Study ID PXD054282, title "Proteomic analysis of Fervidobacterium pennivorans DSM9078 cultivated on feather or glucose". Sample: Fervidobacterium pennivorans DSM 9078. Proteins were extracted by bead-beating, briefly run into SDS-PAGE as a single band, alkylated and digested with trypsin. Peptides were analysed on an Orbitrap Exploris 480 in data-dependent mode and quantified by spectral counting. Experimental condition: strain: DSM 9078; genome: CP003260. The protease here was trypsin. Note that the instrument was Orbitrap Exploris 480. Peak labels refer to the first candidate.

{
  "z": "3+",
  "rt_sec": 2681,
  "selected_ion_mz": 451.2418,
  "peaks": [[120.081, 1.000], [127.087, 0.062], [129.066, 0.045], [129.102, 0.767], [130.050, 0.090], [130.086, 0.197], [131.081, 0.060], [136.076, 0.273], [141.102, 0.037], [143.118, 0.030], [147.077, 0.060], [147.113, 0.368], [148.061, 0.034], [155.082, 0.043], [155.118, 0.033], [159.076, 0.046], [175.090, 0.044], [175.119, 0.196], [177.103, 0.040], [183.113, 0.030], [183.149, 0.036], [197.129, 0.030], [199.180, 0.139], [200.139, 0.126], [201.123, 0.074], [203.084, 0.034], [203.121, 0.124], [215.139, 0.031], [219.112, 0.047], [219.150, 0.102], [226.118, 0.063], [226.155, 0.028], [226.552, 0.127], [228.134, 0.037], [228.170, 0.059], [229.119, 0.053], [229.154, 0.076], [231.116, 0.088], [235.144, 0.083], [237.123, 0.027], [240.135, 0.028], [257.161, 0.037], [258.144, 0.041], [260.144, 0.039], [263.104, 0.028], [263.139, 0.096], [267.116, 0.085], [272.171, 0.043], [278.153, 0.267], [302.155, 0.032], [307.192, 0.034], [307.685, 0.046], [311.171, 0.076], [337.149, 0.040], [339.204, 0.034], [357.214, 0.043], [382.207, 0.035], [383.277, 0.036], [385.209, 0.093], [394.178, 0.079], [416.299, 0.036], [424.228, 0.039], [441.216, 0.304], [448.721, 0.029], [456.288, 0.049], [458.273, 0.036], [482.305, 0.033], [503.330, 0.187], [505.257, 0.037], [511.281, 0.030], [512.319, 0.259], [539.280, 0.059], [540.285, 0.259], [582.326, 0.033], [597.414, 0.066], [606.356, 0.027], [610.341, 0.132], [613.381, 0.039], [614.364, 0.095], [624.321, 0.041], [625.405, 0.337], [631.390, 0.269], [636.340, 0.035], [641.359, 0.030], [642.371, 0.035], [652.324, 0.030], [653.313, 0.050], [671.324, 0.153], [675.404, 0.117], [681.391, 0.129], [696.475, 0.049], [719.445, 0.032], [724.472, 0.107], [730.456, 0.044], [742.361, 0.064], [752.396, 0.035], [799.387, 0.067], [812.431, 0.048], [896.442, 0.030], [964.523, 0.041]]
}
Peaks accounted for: y1 = 147.113 | y2 = 278.153 | y3 = 441.216 | y4 = 540.285 | y5 = 671.324 | y6 = 742.361 | y7 = 799.387 | y8 = 896.442 | y8++ = 448.721 | b2 = 228.170 | b7 = 681.391 | b8 = 812.431 | y1-H2O = 129.102 | y1-NH3 = 130.086 | y2-H2O = 260.144 | b3-H2O++ = 155.118 | int(PGA) = 226.118 | int(AMV) = 302.155 | int(KVE-H2O) = 339.204 | int(KVE) = 357.214 | int(MVY) = 394.178 | immonium Y = 136.076
Peptide: VKVEPGAMVYMK, 0.98
Modified residues: none; Source protein: TIGR00266 family protein (Ferpe_1439, H9UDB7); Residues: 24-35; Organism: Fervidobacterium pennivorans; Order not shown by the fragments: V1-K2, V3-E4